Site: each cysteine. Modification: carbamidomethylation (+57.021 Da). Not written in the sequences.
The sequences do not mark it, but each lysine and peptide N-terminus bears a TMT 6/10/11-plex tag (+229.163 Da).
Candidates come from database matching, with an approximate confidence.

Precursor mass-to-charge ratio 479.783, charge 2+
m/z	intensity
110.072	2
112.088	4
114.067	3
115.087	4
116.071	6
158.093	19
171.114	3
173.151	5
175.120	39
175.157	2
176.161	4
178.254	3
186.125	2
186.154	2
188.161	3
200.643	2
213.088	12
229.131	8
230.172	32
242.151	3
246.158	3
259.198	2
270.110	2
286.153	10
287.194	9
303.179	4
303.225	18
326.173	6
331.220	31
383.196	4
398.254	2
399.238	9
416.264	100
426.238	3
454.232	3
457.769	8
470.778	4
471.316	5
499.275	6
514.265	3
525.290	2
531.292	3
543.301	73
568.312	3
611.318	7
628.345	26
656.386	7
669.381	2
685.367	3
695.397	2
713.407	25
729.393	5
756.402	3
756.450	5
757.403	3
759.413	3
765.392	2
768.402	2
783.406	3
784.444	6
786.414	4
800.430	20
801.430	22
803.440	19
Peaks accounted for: imm(R-17) at 112.088, y1-17 at 158.093, LG internal at 171.114, y1 at 175.120, PD internal at 213.088, y2-17 at 229.131, whole tag at 230.172, LGA internal at 242.151, y2 at 246.158, y3-17 at 286.153, y3 at 303.179, a1 at 303.225, PDL internal at 326.173, b1 at 331.220, PDLG internal at 383.196, y4-18 at 398.254, y4-17 at 399.238, y4 at 416.264, PDLGA internal at 454.232, parent-18^2 at 470.778, y5-17 at 514.265, b3-18 at 525.290, y5 at 531.292, b3 at 543.301, y6-17 at 611.318, y6 at 628.345, b4 at 656.386, b5-18 at 695.397, b5 at 713.407, a6 at 756.450, b6 at 784.444
Likeliest peptide: TPDLGAR [0.99]
Mods: only the fixed ones; Measured neutral mass: 957.551 Da; Order taken from the database: none

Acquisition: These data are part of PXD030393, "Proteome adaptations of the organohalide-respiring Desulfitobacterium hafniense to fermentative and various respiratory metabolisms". The sample was sourced from Desulfitobacterium hafniense DCB-2. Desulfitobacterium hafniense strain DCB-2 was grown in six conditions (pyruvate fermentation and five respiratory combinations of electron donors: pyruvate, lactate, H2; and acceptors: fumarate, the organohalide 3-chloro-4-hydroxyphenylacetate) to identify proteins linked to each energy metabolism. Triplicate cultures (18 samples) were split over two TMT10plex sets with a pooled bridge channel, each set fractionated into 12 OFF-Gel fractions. The digestion used trypsin. Acquisition: HCD on Orbitrap Fusion Lumos.